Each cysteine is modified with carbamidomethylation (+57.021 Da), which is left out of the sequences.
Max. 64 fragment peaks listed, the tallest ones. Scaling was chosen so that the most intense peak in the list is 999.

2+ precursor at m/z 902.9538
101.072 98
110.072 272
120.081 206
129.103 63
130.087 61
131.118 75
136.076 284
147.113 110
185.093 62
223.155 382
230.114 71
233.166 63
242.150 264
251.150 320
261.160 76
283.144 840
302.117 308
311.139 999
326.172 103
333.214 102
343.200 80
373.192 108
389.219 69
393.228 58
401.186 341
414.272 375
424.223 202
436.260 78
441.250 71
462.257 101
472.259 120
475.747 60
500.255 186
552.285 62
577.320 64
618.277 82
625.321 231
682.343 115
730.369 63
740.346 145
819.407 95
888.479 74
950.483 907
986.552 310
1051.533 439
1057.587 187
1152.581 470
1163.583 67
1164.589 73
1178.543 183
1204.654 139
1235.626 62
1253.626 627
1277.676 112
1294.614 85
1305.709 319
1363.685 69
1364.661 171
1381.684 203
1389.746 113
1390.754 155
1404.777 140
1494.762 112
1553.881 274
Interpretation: YFLQTTTPLDYESVK 99%
Modifications: none
Elemental formula: C84H125N17O27
Bonds covered: 11 of 14
Explained peaks: 311.139: b2; 950.483: y8; 283.144: a2; 1253.626: y11; 1152.581: y10; 1051.533: y9; 136.076: imm. Y; 242.150: internal-LQ; 625.321: y5; 120.081: imm. F; 1381.684: y12; 424.223: b3; 1364.661: y12-NH3; 740.346: y6; 682.343: y12-H2O++; 1494.762: y13; 147.113: y1; 326.172: internal-PLD; 333.214: y3; 462.257: y4; 101.072: imm. Q; 618.277: internal-PLDYE; 343.200: internal-LQT; 261.160: internal-FL; 230.114: internal-QT; 1363.685: y12-H2O; 389.219: internal-FLQ; 129.103: y1-H2O; 233.166: internal-FL-CO; 1235.626: y11-H2O; 552.285: b4; 130.087: y1-NH3; 475.747: y8++

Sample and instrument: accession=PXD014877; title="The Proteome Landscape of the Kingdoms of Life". Sample details: organism: Gallus gallus; fraction: high-pH fraction 7. The proteins underwent trypsin digestion. Measured on Q Exactive (HCD).